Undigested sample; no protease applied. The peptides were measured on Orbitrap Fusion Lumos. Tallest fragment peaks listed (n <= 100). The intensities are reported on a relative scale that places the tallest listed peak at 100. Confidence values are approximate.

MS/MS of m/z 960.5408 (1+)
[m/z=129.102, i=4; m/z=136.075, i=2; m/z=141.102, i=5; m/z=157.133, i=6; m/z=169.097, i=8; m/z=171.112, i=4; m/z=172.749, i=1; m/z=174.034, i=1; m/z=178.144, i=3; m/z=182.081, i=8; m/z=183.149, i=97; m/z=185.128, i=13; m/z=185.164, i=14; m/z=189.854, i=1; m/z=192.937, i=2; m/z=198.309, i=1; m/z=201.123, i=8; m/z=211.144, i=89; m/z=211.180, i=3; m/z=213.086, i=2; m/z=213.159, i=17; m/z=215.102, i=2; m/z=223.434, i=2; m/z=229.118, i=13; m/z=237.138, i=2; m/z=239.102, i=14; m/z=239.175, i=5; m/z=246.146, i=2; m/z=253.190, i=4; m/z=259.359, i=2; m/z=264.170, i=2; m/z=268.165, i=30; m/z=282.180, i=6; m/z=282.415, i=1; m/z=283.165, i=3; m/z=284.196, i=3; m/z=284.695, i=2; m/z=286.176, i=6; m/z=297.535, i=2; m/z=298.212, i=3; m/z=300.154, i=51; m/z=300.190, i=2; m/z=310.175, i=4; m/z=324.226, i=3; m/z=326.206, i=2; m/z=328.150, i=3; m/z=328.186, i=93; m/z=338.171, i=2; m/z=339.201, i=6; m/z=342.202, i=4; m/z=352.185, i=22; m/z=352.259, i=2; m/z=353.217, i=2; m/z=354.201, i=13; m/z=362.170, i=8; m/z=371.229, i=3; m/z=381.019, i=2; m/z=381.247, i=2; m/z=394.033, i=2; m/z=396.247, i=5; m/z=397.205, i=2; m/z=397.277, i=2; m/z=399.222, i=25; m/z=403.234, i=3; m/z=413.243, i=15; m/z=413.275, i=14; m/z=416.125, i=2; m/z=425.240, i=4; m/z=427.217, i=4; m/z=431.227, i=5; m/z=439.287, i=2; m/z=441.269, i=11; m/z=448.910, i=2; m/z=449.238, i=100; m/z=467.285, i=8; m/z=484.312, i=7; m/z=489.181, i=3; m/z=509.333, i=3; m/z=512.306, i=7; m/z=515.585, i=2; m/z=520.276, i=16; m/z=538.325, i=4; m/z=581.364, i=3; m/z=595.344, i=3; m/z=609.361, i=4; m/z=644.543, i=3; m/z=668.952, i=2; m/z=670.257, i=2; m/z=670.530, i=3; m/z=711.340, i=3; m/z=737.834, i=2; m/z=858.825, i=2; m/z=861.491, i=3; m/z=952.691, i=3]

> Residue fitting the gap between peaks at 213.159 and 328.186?
Observed difference: 115.027. Matching residue: aspartate (D). Residue mass: 115.027.

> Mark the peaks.
y1 +Y 182.081, y2 +G 239.102, y3 +L 352.185, y4 +P 449.238, y5 +A 520.276, b2 +LV 213.159, b3 +D 328.186, b4 +L 441.269, b5 +A 512.306, b6 +P 609.361, y4-H2O 431.227, a2 185.164, a3 300.190, a4 413.275, a5 484.312, a6 581.364, internal-PLG 268.165, internal-LAP 282.180, internal-DLA 300.154, internal-APLG 339.201, internal-DLAP 397.205, internal-VDLA 399.222, imm(Y) 136.075

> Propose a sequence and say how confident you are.
* LVDLAPLGY 99%

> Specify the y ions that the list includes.
y1, y2, y3, y4 and y5.